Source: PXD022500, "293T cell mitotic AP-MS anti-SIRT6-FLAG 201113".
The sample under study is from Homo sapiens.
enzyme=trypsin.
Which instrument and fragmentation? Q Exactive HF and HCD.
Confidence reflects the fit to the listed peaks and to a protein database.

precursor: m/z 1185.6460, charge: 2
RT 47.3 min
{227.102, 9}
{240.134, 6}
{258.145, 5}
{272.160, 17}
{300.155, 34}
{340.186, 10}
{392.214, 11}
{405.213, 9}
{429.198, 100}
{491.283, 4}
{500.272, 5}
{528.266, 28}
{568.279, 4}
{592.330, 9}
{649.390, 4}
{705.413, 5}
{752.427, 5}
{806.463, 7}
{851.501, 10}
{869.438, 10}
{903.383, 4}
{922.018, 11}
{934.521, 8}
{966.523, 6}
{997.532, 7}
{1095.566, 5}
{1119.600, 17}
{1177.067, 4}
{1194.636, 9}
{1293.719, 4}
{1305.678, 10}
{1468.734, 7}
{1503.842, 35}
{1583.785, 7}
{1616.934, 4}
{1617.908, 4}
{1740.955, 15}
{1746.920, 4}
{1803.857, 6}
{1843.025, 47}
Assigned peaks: [(851.501, "y7"), (966.523, "y8"), (1095.566, "y9"), (1194.636, "y10"), (1293.719, "y11"), (1503.842, "y13"), (752.427, "y13++"), (1616.934, "y14"), (1843.025, "y16"), (922.018, "y16++"), (300.155, "b2"), (429.198, "b3"), (528.266, "b4"), (272.160, "a2"), (500.272, "a4"), (227.102, "internal-PE"), (340.186, "internal-PEL"), (649.390, "internal-PELPLV")]
Likeliest peptide: (+57.02)-IEEVPELPLVVEDKVEGYKK
Probability: 0.65
Not ruled out: IE(+57.02)EVPELPLVVEDKVEGYKK, probability 0.05
These differ only in where the modification sits.